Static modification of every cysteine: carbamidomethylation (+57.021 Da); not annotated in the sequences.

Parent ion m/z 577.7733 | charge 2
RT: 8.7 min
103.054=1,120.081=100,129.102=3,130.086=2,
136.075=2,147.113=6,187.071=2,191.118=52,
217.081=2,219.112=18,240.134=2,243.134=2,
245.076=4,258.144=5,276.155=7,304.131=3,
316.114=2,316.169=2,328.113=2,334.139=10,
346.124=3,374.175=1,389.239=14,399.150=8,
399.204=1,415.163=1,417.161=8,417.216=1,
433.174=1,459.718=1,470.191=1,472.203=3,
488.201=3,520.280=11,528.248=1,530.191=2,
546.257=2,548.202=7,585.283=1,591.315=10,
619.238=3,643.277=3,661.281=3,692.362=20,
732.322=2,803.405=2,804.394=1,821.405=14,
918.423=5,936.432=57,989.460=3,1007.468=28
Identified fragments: 120.08 (immonium F) | 129.10 (y1-H2O) | 130.09 (y1-NH3) | 147.11 (y1) | 187.07 (internal-AD) | 191.12 (a2) | 217.08 (internal-DE-CO) | 219.11 (b2) | 243.13 (internal-LE) | 245.08 (internal-DE) | 258.14 (y2-H2O) | 276.16 (y2) | 304.13 (internal-TAM) | 316.11 (internal-ADE) | 316.17 (internal-AML) | 328.11 (internal-DET-H2O) | 334.14 (b3) | 346.12 (internal-DET) | 374.18 (internal-MLE) | 389.24 (y3) | 417.16 (internal-ADET) | 417.22 (internal-TAML) | 433.17 (internal-ETAM) | 459.72 (y8-H2O++) | 520.28 (y4) | 591.32 (y5) | 692.36 (y6) | 821.41 (y7) | 918.42 (y8-H2O) | 936.43 (y8) | 989.46 (y9-H2O) | 1007.47 (y9)
Shortlist:
1) FADETAMLEK (0.99)
Modified residues: none
Formula: C50H79N11O18S
Intensity explained: 89%
Bonds covered: 9 of 9
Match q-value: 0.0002
Observed mass: 1153.532 Da
Order taken from the database: none

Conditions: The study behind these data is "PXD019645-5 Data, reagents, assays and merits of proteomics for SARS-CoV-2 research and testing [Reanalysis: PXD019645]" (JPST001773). Cleaved with trypsin. The data come from Orbitrap Fusion Lumos.